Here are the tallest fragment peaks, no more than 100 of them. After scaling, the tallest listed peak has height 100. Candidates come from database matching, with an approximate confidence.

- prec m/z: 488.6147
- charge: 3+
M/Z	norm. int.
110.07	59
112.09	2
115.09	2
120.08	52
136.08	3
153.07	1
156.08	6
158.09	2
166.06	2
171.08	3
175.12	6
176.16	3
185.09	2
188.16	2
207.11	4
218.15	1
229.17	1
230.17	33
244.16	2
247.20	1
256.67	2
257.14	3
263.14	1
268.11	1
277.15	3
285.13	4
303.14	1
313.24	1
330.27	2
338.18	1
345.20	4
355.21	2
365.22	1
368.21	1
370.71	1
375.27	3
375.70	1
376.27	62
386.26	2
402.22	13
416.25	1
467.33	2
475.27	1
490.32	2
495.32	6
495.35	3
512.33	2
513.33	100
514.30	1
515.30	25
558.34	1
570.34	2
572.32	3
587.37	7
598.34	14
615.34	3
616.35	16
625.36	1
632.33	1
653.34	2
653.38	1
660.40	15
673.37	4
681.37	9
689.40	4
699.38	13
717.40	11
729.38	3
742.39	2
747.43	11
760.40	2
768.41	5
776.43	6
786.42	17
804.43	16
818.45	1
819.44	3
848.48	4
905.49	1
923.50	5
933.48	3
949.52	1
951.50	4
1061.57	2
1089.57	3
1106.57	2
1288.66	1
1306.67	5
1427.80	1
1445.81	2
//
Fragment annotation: 110.07 [imm H], 120.08 [imm F], 230.17 [cleaved tag], 257.14 [internal-FH-CO], 285.13 [internal-FH], 345.20 [b1], 365.22 [y4-H2O++], 376.27 [y1], 402.22 [b2], 475.27 [y6++], 495.32 [y2-H2O], 513.33 [y2], 515.30 [b3], 598.34 [b4-H2O], 616.35 [b4], 660.40 [y3], 689.40 [a5], 699.38 [b5-H2O], 717.40 [b5], 747.43 [y4], 776.43 [a6], 786.42 [b6-H2O], 804.43 [b6], 848.48 [y5], 923.50 [a7], 933.48 [b7-H2O], 949.52 [y6], 951.50 [b7]
Candidate: [+229.1629]-DGLTTSFHK[+229.1629], probability 0.99
Modifications: a TMT 6/10/11-plex tag on the N-terminus and a TMT 6/10/11-plex tag on K9; Elemental formula: C60[13C]8H108N14[15N]2O19; Mass error: +2.5 ppm; Matched intensity: 78%; Backbone bonds with an ion: 8 of 8; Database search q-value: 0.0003; Protein match: ubiquitinyl hydrolase 1 (NEMVEDRAFT_v1g172156, A7SMM5); Residues: 123-131; Protein's organism: Nematostella vectensis; Neutral mass: 1462.822 Da; Stretches of unproven order: none

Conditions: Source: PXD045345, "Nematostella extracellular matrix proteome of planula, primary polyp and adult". Species sampled: Nematostella vectensis. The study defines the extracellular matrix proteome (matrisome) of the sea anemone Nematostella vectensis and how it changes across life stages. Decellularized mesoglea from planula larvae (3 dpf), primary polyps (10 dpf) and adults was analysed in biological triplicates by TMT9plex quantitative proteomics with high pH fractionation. Sample details: material: decellularized mesoglea (extracellular matrix). Digestion enzyme: trypsin. Acquisition instrument: Q Exactive.